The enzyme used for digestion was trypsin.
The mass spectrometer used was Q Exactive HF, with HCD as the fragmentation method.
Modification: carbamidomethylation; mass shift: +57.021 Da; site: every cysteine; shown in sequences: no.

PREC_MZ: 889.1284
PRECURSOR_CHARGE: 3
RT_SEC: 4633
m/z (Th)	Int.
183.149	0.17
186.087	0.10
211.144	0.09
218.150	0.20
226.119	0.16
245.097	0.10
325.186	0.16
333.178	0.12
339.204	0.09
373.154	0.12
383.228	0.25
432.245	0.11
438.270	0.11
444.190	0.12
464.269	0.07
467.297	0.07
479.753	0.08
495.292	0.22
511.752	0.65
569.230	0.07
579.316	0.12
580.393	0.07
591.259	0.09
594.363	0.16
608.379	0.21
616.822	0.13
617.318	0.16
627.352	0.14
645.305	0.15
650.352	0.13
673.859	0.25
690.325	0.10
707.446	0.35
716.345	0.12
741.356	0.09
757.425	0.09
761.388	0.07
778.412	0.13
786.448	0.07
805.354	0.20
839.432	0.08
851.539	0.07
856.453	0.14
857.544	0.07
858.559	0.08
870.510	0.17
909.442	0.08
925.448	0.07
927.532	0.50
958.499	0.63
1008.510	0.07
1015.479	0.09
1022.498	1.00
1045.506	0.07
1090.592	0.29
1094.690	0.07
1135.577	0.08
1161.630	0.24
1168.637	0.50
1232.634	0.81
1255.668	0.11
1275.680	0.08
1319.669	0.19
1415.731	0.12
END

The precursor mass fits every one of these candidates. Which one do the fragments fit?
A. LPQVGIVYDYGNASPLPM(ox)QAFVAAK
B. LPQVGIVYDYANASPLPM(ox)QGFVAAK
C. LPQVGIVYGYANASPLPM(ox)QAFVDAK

LPQVGIVYGYANASPLPM(ox)QAFVDAK, listed as C. In terms of matched b and y ions, the counts are 11 for A, 8 for B and 24 for C.

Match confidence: firm, 98%
Fragment assignments:
218.150  y2
333.178  y3
432.245  y4
579.316  y5
650.352  y6
778.412  y7
925.448  y8
1022.498  y9
511.752  y9²⁺
1135.577  y10
1232.634  y11
616.822  y11²⁺
1319.669  y12
211.144  b2
339.204  b3
438.270  b4
495.292  b5
608.379  b6
707.446  b7
870.510  b8
927.532  b9
1090.592  b10
1161.630  b11
1275.680  b12
761.388  y7-NH3
958.499  y9-CH4SO
479.753  y9-CH4SO²⁺
1168.637  y11-CH4SO
1255.668  y12-CH4SO
1415.731  b14-H2O
183.149  a2
467.297  a5
186.087  int. AN
226.119  int. PQ
245.097  int. PM(ox)
325.186  int. PQV
373.154  int. PM(ox)Q
444.190  int. PM(ox)QA
591.259  int. PM(ox)QAF
594.363  int. PQVGIV
690.325  int. PM(ox)QAFV
617.318  y11²⁺+i